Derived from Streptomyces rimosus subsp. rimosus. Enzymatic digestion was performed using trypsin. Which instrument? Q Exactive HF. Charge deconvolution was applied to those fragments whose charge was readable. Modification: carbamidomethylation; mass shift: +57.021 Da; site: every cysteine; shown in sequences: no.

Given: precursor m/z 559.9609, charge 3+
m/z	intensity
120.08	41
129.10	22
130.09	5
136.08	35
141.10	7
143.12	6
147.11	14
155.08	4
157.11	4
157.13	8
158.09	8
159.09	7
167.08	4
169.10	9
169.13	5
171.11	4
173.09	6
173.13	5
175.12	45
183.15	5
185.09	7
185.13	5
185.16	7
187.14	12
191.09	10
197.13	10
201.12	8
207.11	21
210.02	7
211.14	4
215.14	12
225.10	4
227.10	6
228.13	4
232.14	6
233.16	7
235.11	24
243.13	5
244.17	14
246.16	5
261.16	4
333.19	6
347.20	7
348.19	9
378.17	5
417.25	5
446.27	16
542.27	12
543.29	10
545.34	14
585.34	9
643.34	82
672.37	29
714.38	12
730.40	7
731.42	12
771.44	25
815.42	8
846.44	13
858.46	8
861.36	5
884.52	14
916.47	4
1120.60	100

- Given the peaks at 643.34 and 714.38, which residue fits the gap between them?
  Taking the difference yields 71.04, in agreement with alanine (A), residue mass 71.04.

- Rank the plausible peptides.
  ITEFVATTTAPELER
Confidence: 99%

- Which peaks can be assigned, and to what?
  y5 643.34, y1 175.12, imm F 120.08, y6 714.38, a2 187.14, b2 215.14, b2-H2O 197.13, y7 815.42, y1-NH3 158.09, y3 417.25, int(TEF) 378.17, y8 916.47, y1-H2O 157.11

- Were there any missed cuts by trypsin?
  The peptide contains none.

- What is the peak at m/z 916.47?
  It is y8 at m/z 916.47: the last 8 residues (TTAPELER), charge 1+.

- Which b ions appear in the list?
  b2.

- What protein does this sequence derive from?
  YciI-like protein (SRIMR7_06095, A0ABY3YWJ1), residues 81 to 95.